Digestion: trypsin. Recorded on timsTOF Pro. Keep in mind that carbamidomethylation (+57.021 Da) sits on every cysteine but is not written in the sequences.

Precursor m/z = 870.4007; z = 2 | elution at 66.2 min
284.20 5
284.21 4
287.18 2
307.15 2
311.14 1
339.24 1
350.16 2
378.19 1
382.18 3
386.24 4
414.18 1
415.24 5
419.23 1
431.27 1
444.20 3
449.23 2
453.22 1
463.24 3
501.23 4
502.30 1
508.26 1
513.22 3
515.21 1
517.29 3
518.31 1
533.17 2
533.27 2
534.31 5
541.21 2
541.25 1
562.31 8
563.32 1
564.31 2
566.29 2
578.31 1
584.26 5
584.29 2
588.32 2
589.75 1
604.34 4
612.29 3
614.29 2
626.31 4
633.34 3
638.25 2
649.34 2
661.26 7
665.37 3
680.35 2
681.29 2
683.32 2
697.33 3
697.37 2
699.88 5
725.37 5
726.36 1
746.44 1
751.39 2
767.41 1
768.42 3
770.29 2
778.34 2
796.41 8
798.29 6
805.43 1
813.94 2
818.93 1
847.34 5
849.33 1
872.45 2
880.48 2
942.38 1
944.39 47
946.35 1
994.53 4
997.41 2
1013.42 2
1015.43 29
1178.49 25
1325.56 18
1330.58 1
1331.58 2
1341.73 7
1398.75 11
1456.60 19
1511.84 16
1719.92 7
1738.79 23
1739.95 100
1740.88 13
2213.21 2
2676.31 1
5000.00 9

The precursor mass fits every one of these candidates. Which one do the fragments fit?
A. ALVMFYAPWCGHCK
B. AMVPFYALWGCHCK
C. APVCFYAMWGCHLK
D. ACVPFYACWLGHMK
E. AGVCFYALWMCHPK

Candidate A. Compare the matched b and y ions: 17 for A, 4 for B, 0 for C, 1 for D and 1 for E.

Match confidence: 0.99
Identified fragments: y7 = 944.39; y8 = 1015.43; y9 = 1178.49; y11 = 1456.60; y10 = 1325.56; b5 = 562.31; b7 = 796.41; y5 = 661.26; int. PWCGHC = 798.29; b4 = 415.24; b6 = 725.37; b3 = 284.20; a5 = 534.31; y6 = 847.34; y4 = 501.23; a7 = 768.42; y3 = 444.20; int. MFYA = 513.22; int. FYA = 382.18; a6 = 697.37; int. PWCGH = 638.25; y2 = 307.15; y12++ = 778.34; int. VMFY = 541.25; int. APWC = 515.21; int. VMF = 378.19; y9++ = 589.75